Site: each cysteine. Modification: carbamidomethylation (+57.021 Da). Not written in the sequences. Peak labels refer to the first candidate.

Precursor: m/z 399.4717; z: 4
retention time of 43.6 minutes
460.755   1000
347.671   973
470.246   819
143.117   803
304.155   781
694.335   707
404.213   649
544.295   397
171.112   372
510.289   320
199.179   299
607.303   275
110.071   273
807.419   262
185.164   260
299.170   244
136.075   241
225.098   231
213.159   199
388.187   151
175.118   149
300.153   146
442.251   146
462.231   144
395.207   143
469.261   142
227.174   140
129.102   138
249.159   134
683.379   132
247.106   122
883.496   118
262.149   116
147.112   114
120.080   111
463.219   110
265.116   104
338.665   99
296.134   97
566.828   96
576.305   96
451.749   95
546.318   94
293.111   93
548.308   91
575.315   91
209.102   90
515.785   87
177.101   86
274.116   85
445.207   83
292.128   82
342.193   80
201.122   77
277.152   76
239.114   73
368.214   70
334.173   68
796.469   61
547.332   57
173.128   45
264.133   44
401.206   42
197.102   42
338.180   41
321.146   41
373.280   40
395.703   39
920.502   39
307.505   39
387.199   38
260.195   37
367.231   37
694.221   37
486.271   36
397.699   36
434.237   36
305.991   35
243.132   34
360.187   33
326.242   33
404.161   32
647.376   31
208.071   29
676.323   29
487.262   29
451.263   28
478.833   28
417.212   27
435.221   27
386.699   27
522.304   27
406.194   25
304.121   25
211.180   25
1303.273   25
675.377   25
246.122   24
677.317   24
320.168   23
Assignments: 175.118: y1 +R, 262.149: y2 +S, 470.246: y4 +AH, 607.303: y5 +H, 304.155: y5++, 694.335: y6 +S, 347.671: y6++, 807.419: y7 +L, 404.213: y7++, 920.502: y8 +L, 460.755: y8++, 307.505: y8+++, 510.289: y9++ +V, 566.828: y10++ +L, 171.112: b2 +GL, 300.153: b3 +Q[Deamidated], 463.219: b4 +Y, 576.305: b5 +L, 676.323: y6-H2O, 338.665: y6-H2O++, 395.207: y7-H2O++, 395.703: y7-NH3++, 451.749: y8-H2O++, 445.207: b4-H2O, 143.117: a2, 435.221: a4, 548.308: a5, 173.128: LS-CO internal, 185.164: LV-CO internal, 197.102: SH-CO internal, 199.179: LL-CO internal, 201.122: LS internal, 209.102: HA internal, 213.159: LV internal, 225.098: SH internal, 227.174: LL internal, 243.132: LQ[Deamidated] internal, 249.159: YL-CO internal, 265.116: Q[Deamidated]Y-CO internal, 277.152: YL internal, 293.111: Q[Deamidated]Y internal, 296.134: SHA internal, 320.168: LSH-H2O internal, 326.242: LVL internal, 338.180: LSH internal, 406.194: LQ[Deamidated]Y internal, 451.263: LLSH internal, 110.071: imm. H, 136.075: imm. Y
Match: GLQ[Deamidated]YLVLLSHAHSR [very high]
PTMs: deamidation on Q3; Formula: C72H115N21O20; Monoisotopic mass: 1593.8627 Da; Precursor mass error: -3.1 ppm; Intensity explained: 74%; Bonds covered: 11 of 13; From protein: Zinc finger protein 692 (ZNF692, Q9BU19); Location: 79-92

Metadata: This sample is of Homo sapiens origin. The digestion used trypsin. Fragment ions were generated by HCD.